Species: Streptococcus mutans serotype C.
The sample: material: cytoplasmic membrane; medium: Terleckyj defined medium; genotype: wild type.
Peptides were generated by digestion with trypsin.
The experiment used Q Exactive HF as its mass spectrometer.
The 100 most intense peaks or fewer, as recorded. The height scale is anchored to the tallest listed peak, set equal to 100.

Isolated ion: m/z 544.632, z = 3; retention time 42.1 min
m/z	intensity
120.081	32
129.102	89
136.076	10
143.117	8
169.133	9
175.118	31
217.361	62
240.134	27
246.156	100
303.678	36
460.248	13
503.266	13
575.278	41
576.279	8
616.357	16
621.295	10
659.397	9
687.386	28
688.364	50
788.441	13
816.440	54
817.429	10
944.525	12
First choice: FRQALAEKLDVDAR
Est. probability: 99%
Calculated monoisotopic mass: 1630.8791 Da
Explained intensity: 62%
Bond coverage: 9 of 13
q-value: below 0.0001
Taxon: Streptococcus mutans
Peak identities: 175.118 [y1], 246.156 [y2], 460.248 [y4], 575.278 [y5], 688.364 [y6], 503.266 [b4], 616.357 [b5], 687.386 [b6], 816.440 [b7], 944.525 [b8], 659.397 [a6], 788.441 [a7], 120.081 [imm. F], 576.279 [y5 M+1]